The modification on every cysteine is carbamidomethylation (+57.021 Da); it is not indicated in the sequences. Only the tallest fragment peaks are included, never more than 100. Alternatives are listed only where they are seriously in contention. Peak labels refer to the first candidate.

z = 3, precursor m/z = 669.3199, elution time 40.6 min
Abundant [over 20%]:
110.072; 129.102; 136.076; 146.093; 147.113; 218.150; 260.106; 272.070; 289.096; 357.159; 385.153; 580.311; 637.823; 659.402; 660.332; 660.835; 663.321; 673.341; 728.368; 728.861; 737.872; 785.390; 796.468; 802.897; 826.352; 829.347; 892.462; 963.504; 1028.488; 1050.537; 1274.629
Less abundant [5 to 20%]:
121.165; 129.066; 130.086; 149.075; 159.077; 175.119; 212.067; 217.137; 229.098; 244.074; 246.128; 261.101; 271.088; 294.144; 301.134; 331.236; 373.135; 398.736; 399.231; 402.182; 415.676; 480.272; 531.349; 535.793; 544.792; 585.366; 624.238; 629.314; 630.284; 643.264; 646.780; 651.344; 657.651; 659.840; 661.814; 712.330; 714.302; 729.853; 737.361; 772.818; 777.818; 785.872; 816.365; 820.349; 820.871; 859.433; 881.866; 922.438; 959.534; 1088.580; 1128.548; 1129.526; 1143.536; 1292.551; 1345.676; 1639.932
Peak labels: 147.11 = y1 | 218.15 = y2 | 331.24 = y3 | 531.35 = y5 | 659.40 = y6 | 796.47 = y7 | 398.74 = y7(2+) | 959.53 = y8 | 480.27 = y8(2+) | 1088.58 = y9 | 544.79 = y9(2+) | 580.31 = y10(2+) | 1274.63 = y11 | 637.82 = y11(2+) | 1345.68 = y12 | 673.34 = y12(2+) | 737.36 = y13(2+) | 802.90 = y14(2+) | 859.43 = y15(2+) | 289.10 = b2 | 402.18 = b3 | 129.10 = y1-H2O | 130.09 = y1-NH3 | 535.79 = y9-H2O(2+) | 629.31 = y11-NH3(2+) | 728.37 = y13-H2O(2+) | 728.86 = y13-NH3(2+) | 271.09 = b2-H2O | 272.07 = b2-NH3 | 385.15 = b3-NH3 | 643.26 = b5-H2O | 714.30 = b6-H2O | 829.35 = b7-H2O | 772.82 = b13-H2O(2+) | 261.10 = a2 | 663.32 = precursor-H2O(3+) | 260.11 = int. MQ | 110.07 = immonium H | 136.08 = immonium Y
Candidate peptides:
1. QCIMQAN[+0.9840]AEYHQSILAK (near certain, 99%)
Formula: C85H136N24O28S2
Monoisotopic mass: 2004.9397 Da
Mass error: -0.9 ppm
Share of listed intensity explained: 61%
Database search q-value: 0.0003
Protein: Programmed cell death 6-interacting protein (Pdcd6ip, Q9WU78)
Protein's organism: Mus musculus
Precursor neutral mass: 2004.938 Da
Residues whose order the peaks leave open: Q1-C2, S13-I14

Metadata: Material from Mus musculus was analysed. The proteins were cleaved with trypsin. Mass spectrometer Orbitrap Exploris 480, fragmentation HCD.